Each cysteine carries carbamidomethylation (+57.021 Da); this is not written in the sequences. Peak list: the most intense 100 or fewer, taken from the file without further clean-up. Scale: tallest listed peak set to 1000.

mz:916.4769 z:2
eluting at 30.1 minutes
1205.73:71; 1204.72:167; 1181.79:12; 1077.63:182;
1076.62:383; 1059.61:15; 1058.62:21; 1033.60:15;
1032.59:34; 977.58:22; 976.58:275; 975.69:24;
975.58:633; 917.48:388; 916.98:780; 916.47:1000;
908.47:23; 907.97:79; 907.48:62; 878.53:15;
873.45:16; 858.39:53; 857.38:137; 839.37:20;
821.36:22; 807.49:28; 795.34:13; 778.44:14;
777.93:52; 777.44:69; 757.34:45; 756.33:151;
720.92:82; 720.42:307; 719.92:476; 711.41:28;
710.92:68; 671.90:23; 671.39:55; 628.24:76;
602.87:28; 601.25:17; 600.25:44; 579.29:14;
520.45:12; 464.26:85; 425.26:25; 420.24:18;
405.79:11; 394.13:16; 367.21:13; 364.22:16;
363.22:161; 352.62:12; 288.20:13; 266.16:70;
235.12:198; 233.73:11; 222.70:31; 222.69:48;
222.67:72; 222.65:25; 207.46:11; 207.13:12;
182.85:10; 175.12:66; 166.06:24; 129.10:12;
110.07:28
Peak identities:
975.58	y9
719.92	y13^2+
1076.62	y10
720.42	y13^2+ iso1
976.58	y9 iso1
235.12	int. PH
1077.63	y10 iso1
1204.72	y11
363.22	int. PHK
756.33	b6
857.38	b7
464.26	int. PHKT
720.92	y13^2+ iso2
907.97	precursor-NH3^2+
628.24	b5
1205.73	y11 iso1
266.16	int. HK
777.44	y14^2+
710.92	y13-H2O^2+
175.12	y1
907.48	precursor-H2O^2+
671.39	y12^2+
858.39	b7 iso1
777.93	y14^2+ iso1
757.34	b6 iso1
600.25	a5
807.49	y7
711.41	y13-H2O^2+ iso1
602.87	y11^2+
110.07	Imm-H
425.26	y3
908.47	precursor-NH3^2+ iso1
671.90	y12^2+ iso1
977.58	y9 iso2
1058.62	y10-H2O
839.37	b7-H2O
601.25	a5 iso1
394.13	b3
364.22	int. PHK iso1
878.53	y8
778.44	y14^2+ iso2
367.21	int. HKT
288.20	y2
207.13	int. PH-CO
Ranked matches: {"YDDPHKTPASPVVHIR": "99%"}
Formula: C82H126N24O24 | Calculated monoisotopic mass: 1830.9377 Da | Precursor mass error: +0.9 ppm | Intensity explained: 63% | Bonds covered: 11 of 15 | Taxon: Homo sapiens | Measured neutral mass: 1830.939 Da

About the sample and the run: The sample under study is from Homo sapiens. The sample: material: bladder tissue; method: LC-MS/MS, Q Exactive HF. The data were collected using HCD fragmentation.